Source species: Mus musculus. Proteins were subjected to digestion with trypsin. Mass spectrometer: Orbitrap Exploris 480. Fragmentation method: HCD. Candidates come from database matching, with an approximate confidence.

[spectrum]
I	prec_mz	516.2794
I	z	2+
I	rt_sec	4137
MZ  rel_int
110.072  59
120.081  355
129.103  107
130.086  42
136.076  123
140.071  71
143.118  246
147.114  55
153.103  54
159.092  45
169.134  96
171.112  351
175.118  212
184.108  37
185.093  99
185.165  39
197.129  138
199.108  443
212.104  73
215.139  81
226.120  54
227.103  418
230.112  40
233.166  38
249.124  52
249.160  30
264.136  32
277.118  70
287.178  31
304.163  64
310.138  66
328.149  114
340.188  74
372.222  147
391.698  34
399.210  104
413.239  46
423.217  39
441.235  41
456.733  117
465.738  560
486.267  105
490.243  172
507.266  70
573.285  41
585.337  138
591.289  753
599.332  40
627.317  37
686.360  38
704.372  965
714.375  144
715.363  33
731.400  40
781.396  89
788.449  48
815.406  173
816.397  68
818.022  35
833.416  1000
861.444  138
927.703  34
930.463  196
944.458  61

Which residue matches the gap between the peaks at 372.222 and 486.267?
The observed gap, 114.045, agrees with the residue mass of asparagine (N), 114.043.

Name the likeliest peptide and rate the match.
GLFEVNPQK (very high)

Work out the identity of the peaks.
120.081 (imm. F), 171.112 (b2), 143.118 (a2), 372.222 (y3), 714.375 (y6), 585.337 (y5), 861.444 (y7), 129.103 (y1-H2O), 486.267 (y4), 507.266 (prec-H2O++), 147.114 (y1), 153.103 (b2-H2O), 130.086 (y1-NH3)